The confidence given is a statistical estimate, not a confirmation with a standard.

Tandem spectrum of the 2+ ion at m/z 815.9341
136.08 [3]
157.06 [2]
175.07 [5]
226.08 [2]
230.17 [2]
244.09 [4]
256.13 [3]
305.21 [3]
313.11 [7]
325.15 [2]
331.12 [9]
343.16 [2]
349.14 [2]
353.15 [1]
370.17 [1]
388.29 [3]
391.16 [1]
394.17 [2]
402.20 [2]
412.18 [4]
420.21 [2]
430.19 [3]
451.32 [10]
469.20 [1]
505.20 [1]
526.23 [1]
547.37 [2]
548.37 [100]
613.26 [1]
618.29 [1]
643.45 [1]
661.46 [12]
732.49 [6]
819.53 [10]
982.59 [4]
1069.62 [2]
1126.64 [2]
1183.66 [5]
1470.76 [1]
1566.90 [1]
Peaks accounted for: 548.37 is y2, 661.46 is y3, 451.32 is y1, 819.53 is y5, 331.12 is b4-H2O, 732.49 is y4, 1183.66 is y9, 175.07 is b2, 982.59 is y6, 244.09 is b3-H2O, 430.19 is b5-H2O, 136.08 is Imm-Y, 305.21 is tag ion, 157.06 is b2-H2O, 1126.64 is y8, 1069.62 is y7, 349.14 is b4, 643.45 is y3-H2O
Likeliest peptide: SSSSVGGSYSALPK(+304.21) [99%]
Molecular formula: C64[13C]7H116N16[15N]2O25
Calculated mass: 1629.8535 Da
Precursor mass error: +0.1 ppm
Matched intensity: 80%
Bonds covered: 11 of 13
Taxon: Python bivittatus

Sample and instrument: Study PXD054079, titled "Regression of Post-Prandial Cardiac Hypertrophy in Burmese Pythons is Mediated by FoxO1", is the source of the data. The sample under study is from Python bivittatus. The sample: material: heart ventricle tissue; mixed: pooled feeding timepoints (TMT multiplex). The proteins had been digested by trypsin. Spectrometer: Q Exactive HF-X. Fragment peaks have been charge-reduced to 1+ wherever their charge could be determined.